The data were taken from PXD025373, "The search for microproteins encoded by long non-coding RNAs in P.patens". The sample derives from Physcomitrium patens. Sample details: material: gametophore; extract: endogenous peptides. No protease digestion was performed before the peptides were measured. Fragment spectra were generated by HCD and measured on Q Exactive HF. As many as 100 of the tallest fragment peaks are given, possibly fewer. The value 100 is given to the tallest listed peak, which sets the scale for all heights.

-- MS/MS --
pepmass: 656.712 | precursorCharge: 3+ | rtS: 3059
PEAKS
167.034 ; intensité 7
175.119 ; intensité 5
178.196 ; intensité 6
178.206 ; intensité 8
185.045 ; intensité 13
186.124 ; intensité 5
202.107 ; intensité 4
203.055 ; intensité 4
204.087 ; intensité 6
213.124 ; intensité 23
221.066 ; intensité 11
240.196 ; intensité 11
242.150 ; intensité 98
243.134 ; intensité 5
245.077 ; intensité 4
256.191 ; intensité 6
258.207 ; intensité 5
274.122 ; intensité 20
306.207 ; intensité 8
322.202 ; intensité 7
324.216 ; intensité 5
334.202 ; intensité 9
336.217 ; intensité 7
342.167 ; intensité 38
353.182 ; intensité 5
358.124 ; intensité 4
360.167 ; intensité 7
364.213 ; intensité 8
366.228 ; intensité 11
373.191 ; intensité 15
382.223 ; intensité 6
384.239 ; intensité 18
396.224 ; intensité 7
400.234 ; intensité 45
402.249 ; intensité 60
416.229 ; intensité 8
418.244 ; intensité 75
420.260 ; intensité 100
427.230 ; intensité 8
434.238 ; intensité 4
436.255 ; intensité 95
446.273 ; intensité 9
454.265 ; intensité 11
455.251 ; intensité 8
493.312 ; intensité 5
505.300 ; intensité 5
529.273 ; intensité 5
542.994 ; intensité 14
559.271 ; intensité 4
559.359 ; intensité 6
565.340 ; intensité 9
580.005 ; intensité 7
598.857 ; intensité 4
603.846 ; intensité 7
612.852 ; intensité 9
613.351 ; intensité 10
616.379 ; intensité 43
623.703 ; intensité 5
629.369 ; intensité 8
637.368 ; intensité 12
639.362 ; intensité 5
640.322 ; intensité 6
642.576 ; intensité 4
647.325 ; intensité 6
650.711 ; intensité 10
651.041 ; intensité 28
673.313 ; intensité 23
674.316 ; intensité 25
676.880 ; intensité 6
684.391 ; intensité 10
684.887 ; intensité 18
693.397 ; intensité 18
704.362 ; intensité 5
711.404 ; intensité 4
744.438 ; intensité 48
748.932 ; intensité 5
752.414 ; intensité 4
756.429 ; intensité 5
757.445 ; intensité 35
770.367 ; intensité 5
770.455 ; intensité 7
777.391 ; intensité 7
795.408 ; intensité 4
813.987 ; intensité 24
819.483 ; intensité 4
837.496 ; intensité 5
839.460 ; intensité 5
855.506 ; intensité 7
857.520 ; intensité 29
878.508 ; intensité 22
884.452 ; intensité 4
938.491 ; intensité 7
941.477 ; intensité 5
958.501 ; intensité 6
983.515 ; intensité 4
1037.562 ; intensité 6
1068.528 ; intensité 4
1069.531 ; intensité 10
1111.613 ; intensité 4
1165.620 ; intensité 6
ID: (ac)-GIELKQQGSKLQGLSALR (0.99)
Modifications: acetylation on the N-terminus | Elemental formula: C85H150N26O27 | Calculated mass: 1967.1164 Da | Share of listed intensity explained: 41% | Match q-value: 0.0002 | Taxon: Physcomitrium patens | Observed mass: 1967.114 Da
Fragment assignments:
420.260: y8-H2O++
744.438: y7
616.379: y6
342.167: b3
757.445: y14++
857.520: y8
651.041: precursor-NH3+++
813.987: y15++
213.124: b2
878.508: y16++
684.887: y13-NH3++
693.397: y13++
542.994: y15+++
650.711: precursor-H2O+++
613.351: b11++ isotope
684.391: y13-H2O++
565.340: y11++
612.852: b11++
446.273: y4
629.369: y12++
455.251: b4
364.213: y7-NH3++
603.846: b11-H2O++
676.880: b12++
559.359: y5
623.703: y17+++
839.460: b7
175.119: y1
493.312: y9++
748.932: y14-NH3++
983.515: b9
711.404: b6
1111.613: b10